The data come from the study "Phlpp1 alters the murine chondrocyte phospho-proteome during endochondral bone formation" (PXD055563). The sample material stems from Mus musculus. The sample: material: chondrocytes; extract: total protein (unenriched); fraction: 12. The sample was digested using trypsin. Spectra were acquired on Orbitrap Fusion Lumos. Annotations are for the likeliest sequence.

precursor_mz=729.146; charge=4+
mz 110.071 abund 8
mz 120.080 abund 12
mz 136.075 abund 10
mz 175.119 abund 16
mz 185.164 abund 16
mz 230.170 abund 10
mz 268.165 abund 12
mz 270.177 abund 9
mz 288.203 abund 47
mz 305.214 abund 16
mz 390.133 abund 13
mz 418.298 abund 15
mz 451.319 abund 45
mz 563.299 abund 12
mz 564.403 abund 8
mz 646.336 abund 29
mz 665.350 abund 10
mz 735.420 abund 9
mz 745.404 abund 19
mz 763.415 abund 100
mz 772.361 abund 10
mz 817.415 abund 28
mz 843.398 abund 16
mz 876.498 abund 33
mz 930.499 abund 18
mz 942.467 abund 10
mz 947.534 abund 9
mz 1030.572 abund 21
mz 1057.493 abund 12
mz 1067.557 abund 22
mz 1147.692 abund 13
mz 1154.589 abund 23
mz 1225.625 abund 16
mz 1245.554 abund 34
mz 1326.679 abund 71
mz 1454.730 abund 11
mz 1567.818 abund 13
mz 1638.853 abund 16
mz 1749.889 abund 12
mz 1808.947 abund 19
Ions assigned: 175.119 [y1], 288.203 [y2], 817.415 [y7], 930.499 [y8], 1067.557 [y9], 1154.589 [y10], 1225.625 [y11], 1326.679 [y12], 1454.730 [y13], 1567.818 [y14], 1638.853 [y15], 563.299 [b2], 763.415 [b4], 876.498 [b5], 947.534 [b6], 1749.889 [y16-NH3], 646.336 [b3-H2O], 745.404 [b4-H2O], 1030.572 [b7-H2O], 735.420 [a4], 110.071 [H immonium], 305.214 [whole tag]
Assignment: [TMTpro]-EETVLATVQALQTASHLSQQADLR (confident)
Modified residues: a TMTpro tag on the N-terminus | Share of listed intensity explained: 67% | Backbone bonds with an ion: 15 of 23 | Neutral mass: 2912.555 Da